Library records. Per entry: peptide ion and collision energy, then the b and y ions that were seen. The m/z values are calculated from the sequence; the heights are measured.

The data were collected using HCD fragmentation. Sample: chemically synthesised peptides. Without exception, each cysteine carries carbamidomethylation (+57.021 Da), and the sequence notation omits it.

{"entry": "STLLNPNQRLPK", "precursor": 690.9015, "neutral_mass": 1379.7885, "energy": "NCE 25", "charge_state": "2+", "peakList": [[147.113, 5, "y1"], [189.087, 6, "b2"], [244.166, 35, "y2"], [302.171, 37, "b3"], [357.250, 3, "y3"], [415.255, 18, "b4"], [426.756, 8, "y7^2"], [483.778, 20, "y8^2"], [512.780, 3, "b9^2"], [513.351, 4, "y4"], [529.298, 14, "b5"], [540.320, 23, "y9^2"], [569.322, 4, "b10^2"], [596.862, 24, "y10^2"], [617.849, 2, "b11^2"], [626.351, 1, "b6"], [641.409, 2, "y5"], [647.385, 5, "y11^2"], [755.452, 4, "y6"], [852.505, 100, "y7"], [966.548, 55, "y8"], [1024.553, 3, "b9"], [1079.632, 14, "y9"], [1137.637, 31, "b10"], [1192.716, 3, "y10"]]}

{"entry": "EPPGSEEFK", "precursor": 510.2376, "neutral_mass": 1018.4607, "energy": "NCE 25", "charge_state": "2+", "peakList": [[147.113, 4, "y1"], [227.103, 3, "b2"], [294.181, 7, "y2"], [324.155, 1, "b3"], [397.190, 100, "y7^2"], [423.224, 3, "y3"], [445.716, 6, "y8^2"], [552.266, 7, "y4"], [597.251, 1, "b6"], [639.298, 5, "y5"], [696.320, 15, "y6"], [726.294, 1, "b7"], [793.373, 67, "y7"]]}

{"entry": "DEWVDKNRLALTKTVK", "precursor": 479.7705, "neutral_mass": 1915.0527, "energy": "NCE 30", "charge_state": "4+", "peakList": [[147.113, 12, "y1"], [174.118, 1, "y3^2"], [238.166, 1, "y4^2"], [245.077, 22, "b2"], [246.181, 4, "y2"], [288.689, 2, "y5^2"], [345.231, 1, "y6^2"], [347.229, 9, "y3"], [381.912, 1, "y10^3"], [424.610, 11, "y11^3"], [431.156, 6, "b3"], [462.952, 15, "y12^3"], [475.324, 2, "y4"], [495.975, 44, "y13^3"], [530.225, 1, "b4"], [557.634, 1, "b14^3"], [558.002, 100, "y14^3"], [572.364, 5, "y10^2"], [576.372, 5, "y5"], [590.656, 2, "b15^3"], [601.016, 3, "y15^3"], [614.309, 3, "b10^2"], [636.411, 5, "y11^2"], [670.852, 2, "b11^2"], [689.456, 1, "y6"], [693.925, 22, "y12^2"], [721.375, 2, "b12^2"], [743.459, 10, "y13^2"], [785.423, 1, "b13^2"]]}

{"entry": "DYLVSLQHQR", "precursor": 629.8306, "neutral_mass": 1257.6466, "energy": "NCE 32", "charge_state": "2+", "peakList": [[175.119, 7, "y1"], [279.098, 79, "b2"], [303.178, 9, "y2"], [341.193, 2, "y5^2"], [384.709, 12, "y6^2"], [392.182, 47, "b3"], [434.243, 16, "y7^2"], [440.236, 16, "y3"], [490.785, 16, "y8^2"], [568.295, 20, "y4"], [572.317, 4, "y9^2"], [578.282, 3, "b5"], [681.379, 19, "y5"], [691.366, 1, "b6"], [768.411, 100, "y6"], [819.425, 1, "b7"], [867.480, 59, "y7"], [956.484, 1, "b8"], [980.564, 19, "y8"], [1084.542, 1, "b9"]]}

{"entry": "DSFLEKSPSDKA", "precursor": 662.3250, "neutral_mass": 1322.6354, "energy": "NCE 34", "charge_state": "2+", "peakList": [[203.066, 41, "b2"], [218.150, 61, "y2"], [333.177, 20, "y3"], [350.135, 87, "b3"], [366.698, 3, "y7^2"], [420.209, 13, "y4"], [431.219, 2, "y8^2"], [463.219, 31, "b4"], [487.761, 18, "y9^2"], [517.262, 100, "y5"], [561.295, 21, "y10^2"], [592.261, 19, "b5"], [604.294, 65, "y6"], [604.812, 12, "y11^2"], [617.801, 4, "b11^2"], [720.356, 4, "b6"], [732.389, 52, "y7"], [807.388, 33, "b7"], [861.431, 63, "y8"], [904.441, 9, "b8"], [974.515, 41, "y9"], [991.473, 5, "b9"], [1106.500, 12, "b10"], [1121.584, 7, "y10"]]}

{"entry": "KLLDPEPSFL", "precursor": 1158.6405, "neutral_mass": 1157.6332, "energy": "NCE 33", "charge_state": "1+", "peakList": [[132.102, 1, "y1"], [242.186, 3, "b2"], [279.170, 15, "y2"], [355.270, 9, "b3"], [366.202, 4, "y3"], [463.255, 100, "y4"], [470.297, 45, "b4"], [567.350, 3, "b5"], [592.298, 3, "y5"], [689.350, 38, "y6"], [696.393, 38, "b6"], [793.445, 1, "b7"], [804.377, 4, "y7"], [880.477, 3, "b8"], [917.461, 1, "y8"], [1027.546, 5, "b9"], [1030.546, 1, "y9"]]}

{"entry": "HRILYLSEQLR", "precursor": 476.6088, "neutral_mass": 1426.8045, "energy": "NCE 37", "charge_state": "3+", "peakList": [[175.119, 100, "y1"], [204.129, 7, "b3^2"], [260.671, 13, "b4^2"], [288.203, 20, "y2"], [294.167, 11, "b2"], [342.203, 7, "b5^2"], [407.251, 4, "b3"], [416.262, 17, "y3"], [520.335, 28, "b4"], [545.304, 13, "y4"], [632.336, 55, "y5"], [683.399, 23, "b5"], [745.420, 17, "y6"], [908.484, 5, "y7"]]}

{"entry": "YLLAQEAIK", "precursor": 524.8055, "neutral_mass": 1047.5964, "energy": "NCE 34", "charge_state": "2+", "peakList": [[147.113, 38, "y1"], [260.197, 8, "y2"], [277.155, 59, "b2"], [331.234, 11, "y3"], [460.277, 11, "y4"], [588.335, 19, "y5"], [659.372, 54, "y6"], [772.456, 100, "y7"], [885.540, 14, "y8"]]}